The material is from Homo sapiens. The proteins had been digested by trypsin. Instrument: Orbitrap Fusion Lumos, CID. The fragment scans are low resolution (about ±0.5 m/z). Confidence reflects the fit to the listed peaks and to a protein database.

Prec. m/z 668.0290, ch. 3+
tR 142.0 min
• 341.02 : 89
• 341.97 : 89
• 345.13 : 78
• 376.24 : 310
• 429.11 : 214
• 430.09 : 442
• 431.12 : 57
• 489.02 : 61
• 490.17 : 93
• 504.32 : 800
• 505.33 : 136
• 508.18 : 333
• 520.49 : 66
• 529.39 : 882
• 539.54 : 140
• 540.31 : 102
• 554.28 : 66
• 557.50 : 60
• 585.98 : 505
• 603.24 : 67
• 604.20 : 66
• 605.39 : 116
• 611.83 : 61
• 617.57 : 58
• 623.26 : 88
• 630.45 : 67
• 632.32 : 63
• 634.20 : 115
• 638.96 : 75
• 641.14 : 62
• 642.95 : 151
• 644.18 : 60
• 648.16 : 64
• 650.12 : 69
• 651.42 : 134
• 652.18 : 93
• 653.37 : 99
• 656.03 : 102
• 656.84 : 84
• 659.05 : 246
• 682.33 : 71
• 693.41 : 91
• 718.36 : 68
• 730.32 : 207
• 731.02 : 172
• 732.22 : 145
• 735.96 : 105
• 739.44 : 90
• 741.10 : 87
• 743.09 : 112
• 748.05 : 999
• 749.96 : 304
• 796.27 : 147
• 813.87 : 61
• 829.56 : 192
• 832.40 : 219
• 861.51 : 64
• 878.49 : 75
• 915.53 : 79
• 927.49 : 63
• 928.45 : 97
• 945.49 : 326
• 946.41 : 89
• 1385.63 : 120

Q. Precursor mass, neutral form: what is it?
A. The calculation (m/z − 1.00728) × 3 returns 2001.065 Da.

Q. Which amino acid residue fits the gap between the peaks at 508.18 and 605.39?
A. A residue mass of 97.05, that of proline (P), matches the observed gap of 97.21.

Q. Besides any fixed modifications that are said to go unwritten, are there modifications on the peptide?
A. Reportable modification: yes; a TMT 6/10/11-plex tag on K15.

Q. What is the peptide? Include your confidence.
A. NTEYPLNLPVEDIQK[TMT6plex]
Posterior probability: 99%

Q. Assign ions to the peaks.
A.
345.13 b3
376.24 y1
490.17 b4-H2O
504.32 y2
505.33 y2 isotope
508.18 b4
520.49 y7-H2O²⁺
529.39 y7²⁺
585.98 y8²⁺
605.39 b5
642.95 y9²⁺
693.41 b12²⁺
718.36 b6
741.10 b13-H2O²⁺
748.05 y11²⁺
749.96 b13²⁺
813.87 b14²⁺
829.56 y12²⁺
832.40 b7
861.51 y5
927.49 b8-H2O
928.45 b8-NH3
945.49 b8
946.41 b8 isotope
1385.63 b12

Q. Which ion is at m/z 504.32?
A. m/z 504.32 is labelled y2, which refers to the last 2 residues (QK), charge 1+.

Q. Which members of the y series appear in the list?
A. y1, y2, y5, y7, y8, y9, y11 and y12.

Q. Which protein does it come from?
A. MORC family CW-type zinc finger protein 3 (MORC3, Q14149), residues 390 to 404.